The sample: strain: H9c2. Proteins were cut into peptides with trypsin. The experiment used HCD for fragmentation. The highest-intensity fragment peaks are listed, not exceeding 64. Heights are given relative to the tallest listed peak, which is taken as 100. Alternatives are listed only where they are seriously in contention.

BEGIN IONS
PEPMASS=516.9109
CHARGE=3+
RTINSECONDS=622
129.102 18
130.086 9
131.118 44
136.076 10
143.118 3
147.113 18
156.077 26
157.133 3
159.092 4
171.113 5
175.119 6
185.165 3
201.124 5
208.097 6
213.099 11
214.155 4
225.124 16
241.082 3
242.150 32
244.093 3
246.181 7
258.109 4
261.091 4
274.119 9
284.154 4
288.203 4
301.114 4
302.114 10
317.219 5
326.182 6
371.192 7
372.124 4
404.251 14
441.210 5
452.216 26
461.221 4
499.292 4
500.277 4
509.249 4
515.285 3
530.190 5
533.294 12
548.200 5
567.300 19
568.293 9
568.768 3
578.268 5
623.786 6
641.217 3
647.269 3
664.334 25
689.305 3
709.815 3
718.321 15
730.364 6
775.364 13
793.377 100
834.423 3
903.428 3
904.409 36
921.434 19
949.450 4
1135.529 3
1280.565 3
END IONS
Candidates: {"IGDQWDKQHDLGH": "99%"}
Mods: none; Calculated monoisotopic mass: 1547.7117 Da; Error: -0.5 ppm; Bonds covered: 10 of 12; Observed mass: 1547.711 Da
Assigned peaks:
a2: 143.118
y1: 156.077
imm. W: 159.092
b2: 171.113
y2: 213.099
y3: 326.182
y4: 441.210
y5: 578.268
y10-NH3^2: 623.786
y6-NH3: 689.305
y12-NH3^2: 709.815
y12^2: 718.321
y7: 834.423
y8: 949.450
y9: 1135.529